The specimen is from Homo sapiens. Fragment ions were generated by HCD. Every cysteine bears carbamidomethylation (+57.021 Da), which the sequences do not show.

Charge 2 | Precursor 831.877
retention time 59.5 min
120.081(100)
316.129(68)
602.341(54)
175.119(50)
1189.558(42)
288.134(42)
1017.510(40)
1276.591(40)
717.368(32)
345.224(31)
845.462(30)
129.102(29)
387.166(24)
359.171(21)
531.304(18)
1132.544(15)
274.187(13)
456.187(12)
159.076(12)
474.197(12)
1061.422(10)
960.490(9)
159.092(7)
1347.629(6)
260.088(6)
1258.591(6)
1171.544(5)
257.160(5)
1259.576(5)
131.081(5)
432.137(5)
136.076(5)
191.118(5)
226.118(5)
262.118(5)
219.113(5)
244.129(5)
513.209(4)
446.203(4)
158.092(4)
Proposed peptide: (-17.03)-QGFASGDGDKDAWAVR
Conf.: 99%
Mods: cyclisation to pyroglutamate on the N-terminus
Formula: C72H103N21O25
Intensity explained: 94%
From protein: Aspartate aminotransferase, mitochondrial (GOT2, P00505)
Residues: 247-262
Species: Homo sapiens
Neutral mass: 1661.739 Da
Residues whose order the peaks leave open: Q1-F3
Marked peaks:
  120.081 imm F
  131.081 AS-CO internal
  158.092 y1-NH3
  159.076 AS internal
  159.092 imm W
  175.119 y1
  191.118 FA-CO internal
  219.113 FA internal
  244.129 DK internal
  257.160 y2-NH3
  260.088 SGD internal
  274.187 y2
  288.134 a3
  316.129 b3
  345.224 y3
  359.171 a4
  387.166 b4
  446.203 a5
  456.187 b5-H2O
  474.197 b5
  513.209 b6-H2O
  531.304 y4
  602.341 y5
  717.368 y6
  845.462 y7
  960.490 y8
  1017.510 y9
  1061.422 b11
  1132.544 y10
  1171.544 y11-H2O
  1189.558 y11
  1258.591 y12-H2O
  1259.576 y12-NH3
  1276.591 y12
  1347.629 y13